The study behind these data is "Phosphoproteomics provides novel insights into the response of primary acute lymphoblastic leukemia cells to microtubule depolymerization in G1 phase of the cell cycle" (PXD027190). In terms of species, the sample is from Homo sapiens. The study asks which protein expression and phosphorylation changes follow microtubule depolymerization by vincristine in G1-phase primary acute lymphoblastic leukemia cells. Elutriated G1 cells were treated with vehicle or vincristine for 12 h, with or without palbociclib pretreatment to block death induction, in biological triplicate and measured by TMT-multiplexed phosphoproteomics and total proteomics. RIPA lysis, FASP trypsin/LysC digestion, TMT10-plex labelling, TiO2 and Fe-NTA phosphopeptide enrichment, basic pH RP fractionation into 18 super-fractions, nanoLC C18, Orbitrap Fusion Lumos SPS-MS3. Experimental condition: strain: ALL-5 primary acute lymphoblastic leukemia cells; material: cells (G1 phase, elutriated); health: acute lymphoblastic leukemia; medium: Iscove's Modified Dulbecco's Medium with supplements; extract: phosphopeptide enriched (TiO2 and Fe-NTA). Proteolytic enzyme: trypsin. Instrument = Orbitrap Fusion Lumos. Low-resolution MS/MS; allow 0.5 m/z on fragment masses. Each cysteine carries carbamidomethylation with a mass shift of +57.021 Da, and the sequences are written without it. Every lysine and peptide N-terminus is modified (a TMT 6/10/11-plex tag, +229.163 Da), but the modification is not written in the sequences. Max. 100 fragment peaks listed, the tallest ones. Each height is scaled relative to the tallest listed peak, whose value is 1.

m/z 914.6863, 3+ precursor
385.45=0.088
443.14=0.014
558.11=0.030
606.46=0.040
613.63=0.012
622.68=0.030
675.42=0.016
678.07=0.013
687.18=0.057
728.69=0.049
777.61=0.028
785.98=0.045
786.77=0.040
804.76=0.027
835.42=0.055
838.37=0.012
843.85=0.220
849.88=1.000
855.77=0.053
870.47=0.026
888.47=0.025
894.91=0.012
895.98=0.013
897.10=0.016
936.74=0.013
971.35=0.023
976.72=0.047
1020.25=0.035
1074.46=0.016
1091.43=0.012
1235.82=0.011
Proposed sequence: FNDS[Phospho]EGDDT[Phospho]EETEDYRQFR (0.70); else FNDS[Phospho]EGDDTEET[Phospho]EDYRQFR (0.25)
These differ only in where the modification sits.
From protein: Bcl-2-associated transcription factor 1 (BCLAF1, Q9NYF8); Protein's organism: Homo sapiens; Precursor neutral mass: 2741.037 Da
Labelled peaks (top candidate):
385.45,y5^2
558.11,y8^2
622.68,y9^2
687.18,y10^2
777.61,y11^2
1074.46,b7
728.69,y11-98^2
785.98,y12-98^2
843.85,y13-98^2
675.42,b4-98